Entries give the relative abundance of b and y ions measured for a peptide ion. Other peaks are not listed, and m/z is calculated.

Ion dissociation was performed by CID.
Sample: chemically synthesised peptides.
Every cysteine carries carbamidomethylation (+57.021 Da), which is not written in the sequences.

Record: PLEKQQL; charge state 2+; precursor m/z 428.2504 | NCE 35
132.102: 20 y(1) | 211.144: 330 b(2) | 260.160: 30 y(2) | 298.674: 40 b(5)++ | 323.182: 20 y(5)++ | 340.187: 210 b(3) | 362.703: 250 b(6)++ | 379.724: 20 y(6)++ | 388.219: 60 y(3) | 468.282: 60 b(4) |
516.314: 140 y(4) | 596.340: 200 b(5) | 645.357: 999 y(5) | 724.399: 80 b(6) | 758.441: 250 y(6)

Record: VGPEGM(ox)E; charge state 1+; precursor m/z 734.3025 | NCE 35
352.117: 40 y(3) | 383.193: 190 b(4) | 440.214: 40 b(5) | 578.213: 999 y(5) | 587.249: 180 b(6) | 635.234: 160 y(6)

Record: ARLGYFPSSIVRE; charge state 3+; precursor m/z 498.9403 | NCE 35
148.060: 10 y(1) | 199.629: 60 b(4)++ | 228.146: 20 b(2) | 258.661: 10 y(4)++ | 281.161: 10 b(5)++ | 302.177: 30 y(5)++ | 304.162: 40 y(2) | 341.230: 430 b(3) | 345.693: 10 y(6)++ | 354.695: 230 b(6)++ |
394.219: 559 y(7)++ | 398.251: 50 b(4) | 403.230: 480 y(3) | 446.737: 170 b(8)++ | 467.753: 80 y(8)++ | 490.253: 90 b(9)++ | 516.314: 110 y(4) | 546.795: 160 b(10)++ | 561.314: 120 b(5) | 596.330: 70 b(11)++ |
603.346: 120 y(5) | 634.338: 160 y(11)++ | 674.380: 200 b(12)++ | 690.378: 100 y(6) | 708.383: 999 b(6) | 787.431: 90 y(7) | 892.468: 20 b(8)

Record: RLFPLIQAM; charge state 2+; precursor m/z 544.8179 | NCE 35
221.095: 120 y(2) | 270.192: 10 b(2) | 349.154: 130 y(3) | 370.745: 60 b(6)++ | 417.261: 190 b(3) | 434.774: 180 b(7)++ | 462.238: 50 y(4) | 470.292: 999 b(8)++ | 514.314: 20 b(4) | 627.398: 70 b(5) |
672.375: 170 y(6) | 740.482: 300 b(6) | 819.443: 10 y(7) | 868.540: 310 b(7) | 939.577: 140 b(8)

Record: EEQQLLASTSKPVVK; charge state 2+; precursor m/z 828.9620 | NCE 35
246.181: 25 y(2) | 345.250: 25 y(3) | 387.151: 25 b(3) | 442.302: 542 y(4) | 458.777: 25 y(9)++ | 515.210: 62 b(4) | 570.397: 123 y(5) | 571.861: 49 y(11)++ | 628.294: 222 b(5) | 635.890: 62 y(12)++ |
656.841: 12 b(12)++ | 657.429: 173 y(6) | 699.919: 247 y(13)++ | 706.375: 25 b(13)++ | 741.378: 185 b(6) | 755.909: 37 b(14)++ | 758.477: 234 y(7) | 764.441: 99 y(14)++ | 812.415: 333 b(7) | 845.509: 703 y(8) |
899.447: 99 b(8) | 916.546: 999 y(9) | 1000.495: 49 b(9) | 1029.630: 752 y(10) | 1087.527: 37 b(10) | 1142.714: 308 y(11) | 1215.622: 49 b(11) | 1270.773: 99 y(12) | 1411.743: 74 b(13) | 1510.811: 160 b(14)

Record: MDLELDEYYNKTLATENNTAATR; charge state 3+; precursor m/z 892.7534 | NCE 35
276.167: 50 y(2) | 347.204: 120 y(3) | 360.159: 50 b(3) | 418.241: 180 y(4) | 438.712: 40 y(8)++ | 489.201: 210 b(4) | 519.289: 230 y(5) | 524.755: 90 y(10)++ | 581.297: 50 y(11)++ | 602.285: 120 b(5) |
631.820: 20 y(12)++ | 633.331: 320 y(6) | 695.868: 60 y(13)++ | 707.813: 60 b(11)++ | 717.312: 120 b(6) | 747.374: 999 y(7) | 752.889: 130 y(14)++ | 758.337: 330 b(12)++ | 814.879: 330 b(13)++ | 834.421: 150 y(15)++ |
846.355: 200 b(7) | 850.398: 460 b(14)++ | 876.417: 629 y(8) | 900.922: 60 b(15)++ | 915.953: 140 y(16)++ | 965.443: 260 b(16)++ | 977.465: 879 y(9) | 980.474: 150 y(17)++ | 1009.418: 200 b(8) | 1022.464: 180 b(17)++ |
1037.987: 180 y(18)++ | 1048.502: 859 y(10) | 1079.486: 190 b(18)++ | 1094.529: 260 y(19)++ | 1130.010: 290 b(19)++ | 1159.051: 90 y(20)++ | 1161.586: 150 y(11) | 1165.528: 290 b(20)++ | 1172.482: 110 b(9) | 1201.047: 230 b(21)++ |
1215.593: 130 y(21)++ | 1251.571: 200 b(22)++ | 1262.634: 40 y(12) | 1273.106: 40 y(22)++ | 1286.525: 50 b(10) | 1414.620: 50 b(11) | 1515.667: 110 b(12) | 1628.751: 160 b(13) | 1699.788: 80 b(14) | 1800.836: 10 b(15)

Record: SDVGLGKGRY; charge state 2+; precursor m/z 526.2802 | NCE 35
203.066: 20 b(2) | 290.664: 10 y(5)++ | 302.135: 10 b(3) | 338.182: 10 y(2) | 347.206: 50 y(6)++ | 359.156: 60 b(4) | 375.716: 180 y(7)++ | 395.204: 120 y(3) | 425.251: 999 y(8)++ | 435.743: 90 b(9)++ |
472.240: 60 b(5) | 482.764: 40 y(9)++ | 580.320: 340 y(5) | 693.404: 60 y(6) | 750.426: 170 y(7) | 849.494: 20 y(8)

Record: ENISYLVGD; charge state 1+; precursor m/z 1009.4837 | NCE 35
566.282: 40 y(5) | 607.272: 50 b(5) | 653.314: 40 y(6) | 720.356: 240 b(6) | 766.398: 30 y(7) | 819.425: 999 b(7) | 876.446: 260 b(8)

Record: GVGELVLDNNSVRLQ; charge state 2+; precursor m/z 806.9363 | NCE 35
260.160: 150 y(2) | 343.161: 20 b(4) | 416.262: 749 y(3) | 456.245: 100 b(5) | 515.330: 150 y(4) | 555.314: 260 b(6) | 579.317: 30 y(10)++ | 602.362: 220 y(5) | 635.859: 20 y(11)++ | 668.398: 490 b(7) |
677.360: 999 b(13)++ | 700.381: 30 y(12)++ | 716.405: 170 y(6) | 728.891: 180 y(13)++ | 733.902: 819 b(14)++ | 778.426: 210 y(14)++ | 783.425: 330 b(8) | 830.448: 210 y(7) | 897.468: 60 b(9) | 945.475: 609 y(8) |
1011.511: 120 b(10) | 1058.559: 659 y(9) | 1098.543: 100 b(11) | 1157.627: 300 y(10) | 1197.611: 380 b(12) | 1270.711: 60 y(11) | 1353.712: 400 b(13) | 1466.796: 190 b(14)

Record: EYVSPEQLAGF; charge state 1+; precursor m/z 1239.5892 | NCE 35
407.229: 20 y(4) | 535.287: 60 y(5) | 576.266: 20 b(5) | 705.309: 20 b(6) | 761.383: 839 y(7) | 833.368: 160 b(7) | 848.415: 649 y(8) | 946.452: 609 b(8) | 947.483: 160 y(9) | 1017.489: 999 b(9) |
1074.510: 639 b(10)

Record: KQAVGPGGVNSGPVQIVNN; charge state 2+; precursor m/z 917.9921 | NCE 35
328.198: 40 b(3) | 346.172: 70 y(3) | 427.266: 340 b(4) | 454.751: 20 b(10)++ | 459.256: 70 y(4) | 484.288: 140 b(5) | 498.267: 10 b(11)++ | 526.778: 10 b(12)++ | 581.341: 40 b(6) | 587.315: 140 y(5) |
624.838: 20 b(14)++ | 638.362: 60 b(7) | 686.383: 30 y(6) | 688.868: 130 b(15)++ | 695.383: 90 b(8) | 745.410: 280 b(16)++ | 783.436: 140 y(7) | 794.452: 719 b(9) | 794.944: 320 b(17)++ | 840.457: 200 y(8) |
851.965: 999 b(18)++ | 908.495: 569 b(10) | 927.489: 30 y(9) | 995.527: 210 b(11) | 1041.532: 220 y(10) | 1052.548: 180 b(12) | 1140.601: 50 y(11) | 1149.601: 20 b(13) | 1197.622: 70 y(12) | 1248.670: 490 b(14) |
1254.644: 40 y(13) | 1351.696: 140 y(14) | 1376.728: 280 b(15) | 1408.718: 500 y(15) | 1489.812: 290 b(16) | 1507.786: 70 y(16) | 1578.823: 60 y(17) | 1588.881: 160 b(17)

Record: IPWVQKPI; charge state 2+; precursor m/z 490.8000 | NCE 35
211.144: 50 b(2) | 229.155: 120 y(2) | 357.250: 40 y(3) | 385.732: 110 y(6)++ | 397.223: 40 b(3) | 425.253: 90 b(7)++ | 434.258: 999 y(7)++ | 584.377: 70 y(5) | 624.350: 40 b(5) | 752.445: 110 b(6) |
770.456: 170 y(6) | 867.509: 60 y(7)

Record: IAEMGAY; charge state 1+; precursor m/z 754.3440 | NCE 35
310.140: 10 y(3) | 314.171: 70 b(3) | 441.180: 150 y(4) | 445.212: 100 b(4) | 502.233: 130 b(5) | 570.223: 90 y(5) | 573.270: 999 b(6) | 641.260: 20 y(6)

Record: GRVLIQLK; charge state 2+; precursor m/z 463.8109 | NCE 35
147.113: 140 y(1) | 213.645: 999 b(4)++ | 214.130: 150 b(2) | 260.197: 220 y(2) | 270.187: 40 b(5)++ | 313.198: 30 b(3) | 334.216: 150 b(6)++ | 388.255: 70 y(3) | 390.758: 40 b(7)++ | 426.282: 140 b(4) |
435.300: 210 y(7)++ | 501.340: 90 y(4) | 539.366: 360 b(5) | 614.424: 70 y(5) | 667.425: 849 b(6) | 713.492: 170 y(6) | 780.509: 709 b(7)